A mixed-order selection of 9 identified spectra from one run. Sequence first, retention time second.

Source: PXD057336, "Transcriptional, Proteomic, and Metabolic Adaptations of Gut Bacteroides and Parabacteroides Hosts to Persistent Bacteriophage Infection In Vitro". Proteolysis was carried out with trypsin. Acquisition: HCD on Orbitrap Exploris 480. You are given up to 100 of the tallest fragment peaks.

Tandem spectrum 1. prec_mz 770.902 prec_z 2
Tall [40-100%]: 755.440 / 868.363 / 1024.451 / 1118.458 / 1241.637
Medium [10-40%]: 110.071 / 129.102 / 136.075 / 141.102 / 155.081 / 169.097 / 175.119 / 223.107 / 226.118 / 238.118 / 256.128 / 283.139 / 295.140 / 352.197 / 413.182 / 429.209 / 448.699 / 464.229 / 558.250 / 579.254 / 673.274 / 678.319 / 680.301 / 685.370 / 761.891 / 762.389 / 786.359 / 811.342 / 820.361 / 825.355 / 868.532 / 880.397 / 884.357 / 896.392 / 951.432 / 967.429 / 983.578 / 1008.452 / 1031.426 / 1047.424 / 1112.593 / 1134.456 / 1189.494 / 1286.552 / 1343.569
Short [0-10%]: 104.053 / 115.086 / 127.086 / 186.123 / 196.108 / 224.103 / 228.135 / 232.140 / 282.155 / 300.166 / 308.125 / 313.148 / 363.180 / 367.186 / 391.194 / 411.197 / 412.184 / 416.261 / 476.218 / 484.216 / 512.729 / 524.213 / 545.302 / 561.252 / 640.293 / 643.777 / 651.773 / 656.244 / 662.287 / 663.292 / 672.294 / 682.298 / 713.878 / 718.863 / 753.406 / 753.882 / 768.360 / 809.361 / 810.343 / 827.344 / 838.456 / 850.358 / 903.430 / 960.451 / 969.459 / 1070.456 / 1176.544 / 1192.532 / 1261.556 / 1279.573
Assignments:
175.119  y1 +R
416.261  y3 +QL
545.302  y4 +E
755.440  y6 +PL
868.532  y7 +I
1112.593  y9 +ED
1241.637  y10 +E
685.370  y11^2 +K
713.878  y12^2 +G
300.166  b3 +NGK
429.209  b4 +E
558.250  b5 +E
673.274  b6 +D
786.359  b7 +I
282.155  b3-18
283.139  b3-17
411.197  b4-18
412.184  b4-17
761.891  precursor-18^2
762.389  precursor-17^2
Candidate: NGKEEDIPLEQLR - confident, 99%
Probably co-isolated: TLHPDNM(+15.99)AAGPASYGMTDTMGR/3 at m/z 770.67, with y2 232.140, b3 352.197, y3 363.180, y4 464.229, y5 579.254, b6 678.319, y6 680.301, y7 811.342, b7 825.355, y8 868.363, b8 896.392, b9 967.429, b10 1024.451, y9 1031.426, y10 1118.458, y11 1189.494, b12 1192.532, b13 1279.573, y12 1286.552, y13 1343.569
Retention time: 55.5 min

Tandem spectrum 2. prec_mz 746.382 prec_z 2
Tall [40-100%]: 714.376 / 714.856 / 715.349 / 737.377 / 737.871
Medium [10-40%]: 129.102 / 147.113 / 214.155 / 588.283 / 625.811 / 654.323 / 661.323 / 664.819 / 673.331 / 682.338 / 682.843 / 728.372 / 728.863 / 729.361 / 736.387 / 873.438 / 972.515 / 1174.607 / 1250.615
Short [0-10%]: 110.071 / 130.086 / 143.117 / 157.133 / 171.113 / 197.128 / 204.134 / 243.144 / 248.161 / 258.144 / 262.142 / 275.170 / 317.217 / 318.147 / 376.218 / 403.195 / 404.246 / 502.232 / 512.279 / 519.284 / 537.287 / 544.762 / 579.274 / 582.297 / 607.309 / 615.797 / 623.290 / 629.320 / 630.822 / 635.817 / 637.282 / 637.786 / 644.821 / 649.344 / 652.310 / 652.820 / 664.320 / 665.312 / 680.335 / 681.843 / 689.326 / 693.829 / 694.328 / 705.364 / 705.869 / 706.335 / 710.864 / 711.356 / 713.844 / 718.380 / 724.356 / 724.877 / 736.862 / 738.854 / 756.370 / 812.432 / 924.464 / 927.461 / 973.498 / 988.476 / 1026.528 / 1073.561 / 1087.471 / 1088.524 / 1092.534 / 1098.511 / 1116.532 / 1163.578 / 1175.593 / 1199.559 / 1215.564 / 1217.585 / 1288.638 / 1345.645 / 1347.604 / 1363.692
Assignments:
147.113  y1 +K
204.134  y2 +G
317.217  y3 +I
404.246  y4 +S
519.284  y5 +D
812.432  y7 +RH
927.461  y8 +D
1026.528  y9 +V
1163.578  y10 +H
582.297  y10^2
1250.615  y11 +S
625.811  y11^2
654.323  y12^2 +G
710.864  y13^2 +L
680.335  b7
973.498  b9 +RH
1088.524  b10 +D
544.762  b10^2
588.283  b11^2 +S
1288.638  b12 +I
644.821  b12^2
1345.645  b13 +G
673.331  b13^2
129.102  y1-18
130.086  y1-17
579.274  b11-18^2
635.817  b12-18^2
664.320  b13-18^2
664.819  b13-17^2
157.133  a2
214.155  a3
737.377  precursor-18^2
737.871  precursor-17^2
258.144  int(LGS)
110.071  immonium H
Candidate: ALGSHVDRHDSIGK - probable, 90%
Retention time: 35.4 min

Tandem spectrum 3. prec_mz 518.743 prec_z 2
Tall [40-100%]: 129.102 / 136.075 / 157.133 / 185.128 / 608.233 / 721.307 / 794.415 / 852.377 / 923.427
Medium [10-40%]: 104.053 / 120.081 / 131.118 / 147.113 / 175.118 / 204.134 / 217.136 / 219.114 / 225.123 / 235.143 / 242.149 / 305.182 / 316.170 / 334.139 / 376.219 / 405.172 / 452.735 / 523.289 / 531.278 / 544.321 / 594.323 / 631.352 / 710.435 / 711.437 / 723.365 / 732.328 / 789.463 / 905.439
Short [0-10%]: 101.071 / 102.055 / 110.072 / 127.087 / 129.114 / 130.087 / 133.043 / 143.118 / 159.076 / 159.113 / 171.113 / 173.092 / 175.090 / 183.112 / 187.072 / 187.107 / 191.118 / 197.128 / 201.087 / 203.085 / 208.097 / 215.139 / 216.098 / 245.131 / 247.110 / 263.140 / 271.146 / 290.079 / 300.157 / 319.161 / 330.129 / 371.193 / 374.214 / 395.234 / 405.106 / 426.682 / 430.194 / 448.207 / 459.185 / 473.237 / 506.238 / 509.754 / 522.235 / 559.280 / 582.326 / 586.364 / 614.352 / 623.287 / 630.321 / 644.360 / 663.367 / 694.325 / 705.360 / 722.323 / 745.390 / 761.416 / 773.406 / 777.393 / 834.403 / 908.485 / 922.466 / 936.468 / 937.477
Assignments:
147.113  y1 +K
204.134  y2 +G
319.161  y3 +D
448.207  y4 +E
608.233  y5 +C(+57.02)
426.682  y7^2 +MI
185.128  b2 +LA
316.170  b3 +M
129.102  y1-18
130.087  y1-17
187.107  y2-17
430.194  y4-18
157.133  a2
405.106  int(C(+57.02)ED)
102.055  immonium E
104.053  immonium M
133.043  immonium C(cam)
Candidate: LAMIC(+57.02)EDGK - confident, 99%
Retention time: 49.0 min

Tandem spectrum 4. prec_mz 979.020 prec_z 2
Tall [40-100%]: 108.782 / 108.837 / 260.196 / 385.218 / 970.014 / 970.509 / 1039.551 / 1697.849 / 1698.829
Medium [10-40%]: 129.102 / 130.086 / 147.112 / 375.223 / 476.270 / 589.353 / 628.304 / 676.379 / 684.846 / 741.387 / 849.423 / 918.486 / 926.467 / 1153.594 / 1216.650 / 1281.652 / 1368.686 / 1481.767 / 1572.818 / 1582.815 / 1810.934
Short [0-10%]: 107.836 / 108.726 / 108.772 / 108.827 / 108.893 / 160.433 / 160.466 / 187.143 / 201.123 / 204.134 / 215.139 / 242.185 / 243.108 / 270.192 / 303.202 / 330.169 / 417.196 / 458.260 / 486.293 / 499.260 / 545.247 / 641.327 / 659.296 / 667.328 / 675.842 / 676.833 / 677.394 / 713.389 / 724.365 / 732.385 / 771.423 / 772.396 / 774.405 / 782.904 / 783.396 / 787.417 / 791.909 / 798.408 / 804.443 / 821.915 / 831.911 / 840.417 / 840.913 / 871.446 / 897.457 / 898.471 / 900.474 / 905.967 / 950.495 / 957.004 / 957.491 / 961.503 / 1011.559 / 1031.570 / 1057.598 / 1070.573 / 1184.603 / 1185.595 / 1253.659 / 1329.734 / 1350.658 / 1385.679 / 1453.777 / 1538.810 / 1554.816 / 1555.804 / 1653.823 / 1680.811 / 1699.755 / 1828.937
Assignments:
147.112  y1 +K
260.196  y2 +L
375.223  y3 +D
476.270  y4 +T
589.353  y5 +L
676.379  y6 +S
804.443  y7 +Q
918.486  y8 +N
1031.570  y9 +I
1216.650  y11 +GQ
1329.734  y12 +I
1572.818  y14 +NE
270.192  b2 +RI
385.218  b3 +D
499.260  b4 +N
628.304  b5 +E
741.387  b6 +I
798.408  b7 +G
926.467  b8 +Q
1039.551  b9 +I
1153.594  b10 +N
1281.652  b11 +Q
641.327  b11^2
1368.686  b12 +S
684.846  b12^2
1481.767  b13 +L
1582.815  b14 +T
791.909  b14^2
1697.849  b15 +D
849.423  b15^2
1810.934  b16 +L
905.967  b16^2
129.102  y1-18
130.086  y1-17
242.185  y2-18
458.260  y4-18
787.417  y7-17
900.474  y8-18
1554.816  y14-18
1555.804  y14-17
724.365  b6-17
675.842  b12-18^2
732.385  b13-18^2
782.904  b14-18^2
783.396  b14-17^2
1680.811  b15-17
840.417  b15-18^2
840.913  b15-17^2
897.457  b16-17^2
713.389  a6
898.471  a8
1011.559  a9
1253.659  a11
1453.777  a13
970.014  precursor-18^2
970.509  precursor-17^2
187.143  int(LT-28)
201.123  int(SL)
215.139  int(LT)
243.108  int(NQ)
417.196  int(SLTD)
Candidate: RIDNEIGQINQSLTDLK - confident, 99%
Retention time: 73.0 min

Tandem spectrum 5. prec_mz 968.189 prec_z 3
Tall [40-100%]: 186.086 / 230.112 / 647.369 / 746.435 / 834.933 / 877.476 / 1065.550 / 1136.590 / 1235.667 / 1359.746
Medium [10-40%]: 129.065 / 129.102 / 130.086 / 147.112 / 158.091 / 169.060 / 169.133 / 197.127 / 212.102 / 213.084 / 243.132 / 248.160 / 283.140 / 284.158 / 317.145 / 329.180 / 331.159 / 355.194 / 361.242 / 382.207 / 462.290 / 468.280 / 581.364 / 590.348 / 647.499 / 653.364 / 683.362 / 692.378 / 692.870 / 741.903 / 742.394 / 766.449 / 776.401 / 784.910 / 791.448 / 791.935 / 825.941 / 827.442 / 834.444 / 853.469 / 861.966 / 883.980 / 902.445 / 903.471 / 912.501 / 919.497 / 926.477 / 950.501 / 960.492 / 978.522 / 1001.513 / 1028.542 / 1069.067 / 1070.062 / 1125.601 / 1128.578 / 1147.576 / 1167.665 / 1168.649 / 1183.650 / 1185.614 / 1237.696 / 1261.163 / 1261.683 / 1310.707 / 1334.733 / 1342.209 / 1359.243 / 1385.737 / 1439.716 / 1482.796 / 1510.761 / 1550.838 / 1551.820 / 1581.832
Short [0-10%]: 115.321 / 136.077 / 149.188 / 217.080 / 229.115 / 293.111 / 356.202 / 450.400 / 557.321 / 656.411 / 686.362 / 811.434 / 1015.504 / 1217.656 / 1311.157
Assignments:
147.112  y1 +K
248.160  y2 +T
361.242  y3 +L
462.290  y4 +T
590.348  y6 +GA
647.369  y7 +G
746.435  y8 +V
877.476  y9 +M
978.522  y10 +T
1065.550  y11 +S
1136.590  y12 +A
1235.667  y13 +V
1334.733  y14 +V
1550.838  y16 +SE
1069.067  y21^2
1125.601  y22^2 +L
1217.656  y24^2 +AL
1261.163  y25^2 +S
1310.707  y26^2 +V
1359.243  y27^2 +P
186.086  b2 +GQ
283.140  b3 +P
382.207  b4 +V
653.364  b7 +SAL
766.449  b8 +L
853.469  b9 +S
784.910  b15^2
834.444  b16^2 +V
883.980  b17^2 +V
919.497  b18^2 +A
1128.578  b22^2
1185.614  b24^2 +GG
129.102  y1-18
130.086  y1-17
169.060  b2-17
776.401  b15-17^2
825.941  b16-17^2
1070.062  b21-18^2
158.091  a2
129.065  int(GA)
169.133  int(PV-28)
197.127  int(PV)
212.102  int(GAT-18)
217.080  int(SE)
230.112  int(GAT)
284.158  int(PVS)
355.194  int(PVSA)
468.280  int(PVSAL)
581.364  int(PVSALL)
1359.746  y27^2 13C
Candidate: GQPVSALLSEEKLSEVVASTMVGGATLTK - confident, 99%
Retention time: 118.7 min

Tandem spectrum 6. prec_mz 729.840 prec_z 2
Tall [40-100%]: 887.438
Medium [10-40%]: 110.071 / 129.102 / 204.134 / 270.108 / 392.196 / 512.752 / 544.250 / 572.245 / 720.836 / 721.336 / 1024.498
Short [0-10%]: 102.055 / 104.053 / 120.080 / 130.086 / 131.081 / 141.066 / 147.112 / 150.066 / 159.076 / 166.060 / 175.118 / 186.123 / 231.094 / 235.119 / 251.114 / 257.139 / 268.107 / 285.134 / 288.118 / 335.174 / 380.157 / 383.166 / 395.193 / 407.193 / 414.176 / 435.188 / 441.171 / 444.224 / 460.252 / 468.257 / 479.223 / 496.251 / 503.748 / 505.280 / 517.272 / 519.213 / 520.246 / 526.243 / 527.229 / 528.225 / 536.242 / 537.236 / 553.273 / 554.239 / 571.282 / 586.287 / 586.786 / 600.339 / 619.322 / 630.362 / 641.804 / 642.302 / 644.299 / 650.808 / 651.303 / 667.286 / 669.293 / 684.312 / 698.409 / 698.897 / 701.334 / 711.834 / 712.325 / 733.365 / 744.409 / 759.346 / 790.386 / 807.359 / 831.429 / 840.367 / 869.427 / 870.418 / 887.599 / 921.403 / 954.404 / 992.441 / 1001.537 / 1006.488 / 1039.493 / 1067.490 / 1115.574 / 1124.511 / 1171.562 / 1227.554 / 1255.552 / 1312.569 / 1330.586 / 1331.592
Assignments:
147.112  y1 +K
204.134  y2 +G
335.174  y3 +M
392.196  y4 +G
505.280  y5 +I
619.322  y6 +N
733.365  y7 +N
790.386  y8 +G
887.438  y9 +P
444.224  y9^2
1024.498  y10 +H
512.752  y10^2
1171.562  y11 +F
586.287  y11^2
650.808  y12^2 +E
701.334  y13^2 +T
159.076  b2 +GT
288.118  b3 +E
435.188  b4 +F
572.245  b5 +H
669.293  b6 +P
840.367  b8 +GN
954.404  b9 +N
1067.490  b10 +I
1124.511  b11 +G
1255.552  b12 +M
1312.569  b13 +G
129.102  y1-18
130.086  y1-17
186.123  y2-18
870.418  y9-17
641.804  y12-18^2
141.066  b2-18
270.108  b3-18
554.239  b5-18
131.081  a2
407.193  a4
544.250  a5
1039.493  a10
1227.554  a12
720.836  precursor-18^2
721.336  precursor-17^2
235.119  int(HP)
257.139  int(FH-28)
285.134  int(FH)
383.166  int(PGNN)
414.176  int(EFH)
496.251  int(PGNNI)
553.273  int(PGNNIG)
102.055  immonium E
104.053  immonium M
110.071  immonium H
120.080  immonium F
586.786  y11^2 13C
642.302  y12-18^2 13C
Candidate: GTEFHPGNNIGMGK - confident, 99%
Retention time: 45.4 min

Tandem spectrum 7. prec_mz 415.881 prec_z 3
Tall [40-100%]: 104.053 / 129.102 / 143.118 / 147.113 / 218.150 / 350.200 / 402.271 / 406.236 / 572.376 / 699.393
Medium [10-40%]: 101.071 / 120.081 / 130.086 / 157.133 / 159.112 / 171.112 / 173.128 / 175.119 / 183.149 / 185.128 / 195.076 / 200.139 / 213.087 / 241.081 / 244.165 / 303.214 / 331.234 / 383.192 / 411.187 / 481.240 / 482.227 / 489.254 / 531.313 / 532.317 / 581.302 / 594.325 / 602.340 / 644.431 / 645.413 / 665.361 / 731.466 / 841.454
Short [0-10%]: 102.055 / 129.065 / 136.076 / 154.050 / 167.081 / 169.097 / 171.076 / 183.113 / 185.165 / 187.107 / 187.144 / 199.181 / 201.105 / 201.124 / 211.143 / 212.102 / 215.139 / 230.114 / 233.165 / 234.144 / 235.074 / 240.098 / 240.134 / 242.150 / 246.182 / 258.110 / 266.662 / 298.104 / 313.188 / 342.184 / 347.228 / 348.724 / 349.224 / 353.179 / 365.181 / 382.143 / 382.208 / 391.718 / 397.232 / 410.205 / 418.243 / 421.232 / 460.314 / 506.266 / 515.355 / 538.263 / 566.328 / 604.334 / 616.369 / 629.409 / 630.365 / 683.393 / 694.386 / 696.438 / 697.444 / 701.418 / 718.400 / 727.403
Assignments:
175.119  y1 +R
303.214  y2 +K
418.243  y3 +D
581.302  y4 +Y
694.386  y5 +I
841.454  y6 +F
421.232  y6^2
538.263  y8^2 +SM(+15.99)
171.112  b2 +GL
506.266  y8-64^2
240.134  b3-18
143.118  a2
410.205  precursor-17^3
104.053  immonium M
120.081  immonium F
136.076  immonium Y
Candidate: GLSM(+15.99)FIYDKR - confident, 99%
Retention time: 54.6 min

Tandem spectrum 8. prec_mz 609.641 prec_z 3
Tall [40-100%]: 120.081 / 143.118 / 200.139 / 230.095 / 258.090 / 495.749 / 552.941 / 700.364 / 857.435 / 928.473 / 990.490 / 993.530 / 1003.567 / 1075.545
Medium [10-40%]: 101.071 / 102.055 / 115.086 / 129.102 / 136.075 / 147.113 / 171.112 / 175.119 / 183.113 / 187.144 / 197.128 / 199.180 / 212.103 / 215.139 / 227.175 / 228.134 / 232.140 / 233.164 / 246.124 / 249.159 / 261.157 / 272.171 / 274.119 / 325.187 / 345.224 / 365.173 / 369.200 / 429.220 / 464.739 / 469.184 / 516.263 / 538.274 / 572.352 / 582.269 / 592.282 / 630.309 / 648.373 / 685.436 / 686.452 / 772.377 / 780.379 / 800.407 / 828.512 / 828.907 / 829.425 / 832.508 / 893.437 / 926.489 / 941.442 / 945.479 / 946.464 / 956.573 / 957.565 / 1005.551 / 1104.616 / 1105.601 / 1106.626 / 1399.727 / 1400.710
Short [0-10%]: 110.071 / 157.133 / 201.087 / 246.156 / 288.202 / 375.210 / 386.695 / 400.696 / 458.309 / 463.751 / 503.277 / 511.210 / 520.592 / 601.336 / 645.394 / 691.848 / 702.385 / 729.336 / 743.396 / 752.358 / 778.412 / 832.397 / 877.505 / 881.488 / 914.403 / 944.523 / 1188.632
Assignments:
175.119  y1 +R
232.140  y2 +G
369.200  y3 +H
516.263  y4 +F
630.309  y5 +N
743.396  y6 +L
800.407  y7 +G
857.435  y8 +G
429.220  y8^2
928.473  y9 +A
464.739  y9^2
1075.545  y10 +F
538.274  y10^2
1188.632  y11 +I
1399.727  y13 +PN
700.364  y13^2
780.379  y14^2 +C(+57.02)
828.907  y15^2 +P
552.941  y15^3
171.112  b2 +GL
691.848  y13-17^2
143.118  a2
228.134  int(GGL)
325.187  int(PNI)
469.184  int(PC(+57.02)PN)
582.269  int(PC(+57.02)PNI)
729.336  int(PC(+57.02)PNIF)
110.071  immonium H
120.081  immonium F
Candidate: GLPC(+57.02)PNIFAGGLNFHGR - confident, 99%
Retention time: 84.5 min

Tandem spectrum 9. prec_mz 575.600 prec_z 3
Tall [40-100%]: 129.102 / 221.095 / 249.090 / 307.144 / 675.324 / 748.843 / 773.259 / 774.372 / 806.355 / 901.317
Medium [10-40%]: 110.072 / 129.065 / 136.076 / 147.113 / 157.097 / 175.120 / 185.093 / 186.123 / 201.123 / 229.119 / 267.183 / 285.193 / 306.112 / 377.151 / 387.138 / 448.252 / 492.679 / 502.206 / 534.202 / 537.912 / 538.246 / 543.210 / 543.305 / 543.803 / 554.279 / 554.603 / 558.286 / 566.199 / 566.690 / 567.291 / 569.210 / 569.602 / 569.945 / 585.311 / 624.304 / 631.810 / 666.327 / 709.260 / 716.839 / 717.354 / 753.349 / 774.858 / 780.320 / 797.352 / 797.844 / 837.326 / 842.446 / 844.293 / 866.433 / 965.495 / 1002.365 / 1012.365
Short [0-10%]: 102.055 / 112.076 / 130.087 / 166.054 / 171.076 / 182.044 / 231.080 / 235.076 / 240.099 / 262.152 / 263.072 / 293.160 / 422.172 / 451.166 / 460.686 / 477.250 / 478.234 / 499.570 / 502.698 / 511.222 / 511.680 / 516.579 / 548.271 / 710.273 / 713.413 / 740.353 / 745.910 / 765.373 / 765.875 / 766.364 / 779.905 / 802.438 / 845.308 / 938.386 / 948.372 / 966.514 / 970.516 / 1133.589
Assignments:
175.120  y1 +R
262.152  y2 +S
448.252  y4 +SV
585.311  y5 +H
293.160  y5^2
713.413  y6 +K
842.446  y7 +E
970.516  y8 +Q
1133.589  y9 +Y
567.291  y9^2
631.810  y10^2 +E
675.324  y11^2 +S
748.843  y12^2 +M(+15.99)
806.355  y13^2 +D
537.912  y13^3
229.119  b2 +ID
477.250  y8-17^2
558.286  y9-18^2
666.327  y11-18^2
797.352  y13-18^2
797.844  y13-17^2
201.123  a2
569.602  precursor-18^3
102.055  immonium E
110.072  immonium H
136.076  immonium Y
538.246  y13^3 13C
Candidate: IDM(+15.99)SEYQEKHSVSR - confident, 99%
Retention time: 34.1 min